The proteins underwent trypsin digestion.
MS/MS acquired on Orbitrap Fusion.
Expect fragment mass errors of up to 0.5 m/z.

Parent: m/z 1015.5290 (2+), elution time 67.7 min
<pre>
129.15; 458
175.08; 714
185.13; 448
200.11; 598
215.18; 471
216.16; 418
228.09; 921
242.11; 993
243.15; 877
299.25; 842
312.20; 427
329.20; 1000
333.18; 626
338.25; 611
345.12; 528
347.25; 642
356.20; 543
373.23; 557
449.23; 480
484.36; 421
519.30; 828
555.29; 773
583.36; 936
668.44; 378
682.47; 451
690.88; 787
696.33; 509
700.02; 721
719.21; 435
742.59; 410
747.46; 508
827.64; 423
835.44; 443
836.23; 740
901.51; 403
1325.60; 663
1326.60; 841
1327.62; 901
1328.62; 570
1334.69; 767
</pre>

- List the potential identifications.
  {"NLAFHLGGHINHSIWWK": 0.85, "NLAFHLGGHVNHTIWWK": 0.10}
The fragments do not clearly separate these candidates.

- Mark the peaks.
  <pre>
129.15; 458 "y1-H2O"
175.08; 714 "?"
185.13; 448 "?"
200.11; 598 "a2"
215.18; 471 "?"
216.16; 418 "?"
228.09; 921 "b2"
242.11; 993 "?"
243.15; 877 "?"
299.25; 842 "b3"
312.20; 427 "?"
329.20; 1000 "?"
333.18; 626 "y2"
338.25; 611 "?"
345.12; 528 "?"
347.25; 642 "?"
356.20; 543 "?"
373.23; 557 "?"
449.23; 480 "?"
484.36; 421 "?"
519.30; 828 "y3"
555.29; 773 "?"
583.36; 936 "b5"
668.44; 378 "?"
682.47; 451 "?"
690.88; 787 "?"
696.33; 509 "b6"
700.02; 721 "b13 2+"
719.21; 435 "y5"
742.59; 410 "?"
747.46; 508 "?"
827.64; 423 "?"
835.44; 443 "?"
836.23; 740 "?"
901.51; 403 "?"
1325.60; 663 "?"
1326.60; 841 "?"
1327.62; 901 "?"
1328.62; 570 "?"
1334.69; 767 "y11"
</pre>

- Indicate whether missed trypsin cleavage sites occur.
  There are none.